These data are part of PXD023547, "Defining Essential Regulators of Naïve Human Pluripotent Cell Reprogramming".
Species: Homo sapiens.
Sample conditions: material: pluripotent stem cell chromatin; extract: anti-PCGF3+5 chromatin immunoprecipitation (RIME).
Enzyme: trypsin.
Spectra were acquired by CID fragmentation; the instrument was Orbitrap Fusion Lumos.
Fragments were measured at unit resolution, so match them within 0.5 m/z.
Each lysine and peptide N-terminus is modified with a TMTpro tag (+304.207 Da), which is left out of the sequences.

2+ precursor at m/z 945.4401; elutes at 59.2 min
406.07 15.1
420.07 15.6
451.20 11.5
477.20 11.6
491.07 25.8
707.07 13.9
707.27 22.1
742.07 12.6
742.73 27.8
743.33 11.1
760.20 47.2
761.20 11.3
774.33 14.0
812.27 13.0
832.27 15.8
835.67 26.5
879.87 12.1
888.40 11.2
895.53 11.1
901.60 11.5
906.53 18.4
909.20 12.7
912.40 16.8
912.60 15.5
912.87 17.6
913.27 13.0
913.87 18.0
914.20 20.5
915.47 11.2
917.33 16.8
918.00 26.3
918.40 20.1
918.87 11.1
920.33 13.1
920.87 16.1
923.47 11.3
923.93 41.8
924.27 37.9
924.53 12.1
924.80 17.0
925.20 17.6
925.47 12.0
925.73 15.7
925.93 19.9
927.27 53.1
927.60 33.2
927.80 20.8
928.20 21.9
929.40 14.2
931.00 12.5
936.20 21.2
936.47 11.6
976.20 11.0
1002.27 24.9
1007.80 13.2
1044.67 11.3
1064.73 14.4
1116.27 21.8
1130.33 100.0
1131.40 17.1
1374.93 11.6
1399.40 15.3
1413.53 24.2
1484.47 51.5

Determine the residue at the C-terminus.
That is serine (S).

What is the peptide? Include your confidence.
DAPWNNQPDAAWNS
Estimated confidence: 99%

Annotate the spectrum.
b7 1130.33; b11 1484.47; y7 760.20; b2 491.07; y9 or b6 1002.27; b10 1413.53; y10 1116.27; p-H2O^2 936.20; b7 iso1 1131.40; b1 420.07; y12 1399.40; y3 406.07; b4 774.33; y7 iso1 761.20; b5 888.40

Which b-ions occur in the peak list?
b1, b2, b4, b5, b7, b10 and b11.

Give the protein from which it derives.
Calcium homeostasis endoplasmic reticulum protein (CHERP, Q8IWX8), residues 477 to 490.